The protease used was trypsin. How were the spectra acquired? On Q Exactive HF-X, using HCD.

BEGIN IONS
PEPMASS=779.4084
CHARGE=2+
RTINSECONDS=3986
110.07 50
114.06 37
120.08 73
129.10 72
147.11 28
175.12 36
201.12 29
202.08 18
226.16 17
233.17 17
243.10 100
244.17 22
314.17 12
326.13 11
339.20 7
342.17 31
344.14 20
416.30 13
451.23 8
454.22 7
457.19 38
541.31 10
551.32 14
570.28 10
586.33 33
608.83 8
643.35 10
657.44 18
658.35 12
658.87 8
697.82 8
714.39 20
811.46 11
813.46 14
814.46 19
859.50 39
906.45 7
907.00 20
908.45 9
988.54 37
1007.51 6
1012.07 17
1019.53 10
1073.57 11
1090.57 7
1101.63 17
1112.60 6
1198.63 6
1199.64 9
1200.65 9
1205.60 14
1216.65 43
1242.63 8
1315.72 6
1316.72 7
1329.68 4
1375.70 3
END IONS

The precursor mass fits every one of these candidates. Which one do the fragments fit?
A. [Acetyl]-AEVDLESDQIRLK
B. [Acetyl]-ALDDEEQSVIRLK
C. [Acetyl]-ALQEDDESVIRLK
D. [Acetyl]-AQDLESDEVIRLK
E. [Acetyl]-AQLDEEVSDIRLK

Best fit: A
b and y ions that find a matching peak: 15 for A, 9 for B, 3 for C, 5 for D and 5 for E.

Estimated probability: 99%
Explained peaks: [(114.06, "b1"), (129.10, "y1-H2O"), (147.11, "y1"), (243.10, "b2"), (314.17, "a3"), (326.13, "EVD-H2O internal"), (342.17, "b3"), (344.14, "EVD internal"), (416.30, "y3"), (457.19, "b4"), (551.32, "y9 2+"), (570.28, "b5"), (608.83, "y10 2+"), (657.44, "y5"), (859.50, "y7"), (988.54, "y8"), (1101.63, "y9"), (1198.63, "y10-H2O"), (1199.64, "y10-NH3"), (1200.65, "y10-NH3 isotope"), (1216.65, "y10"), (1315.72, "y11"), (1316.72, "y11 isotope")]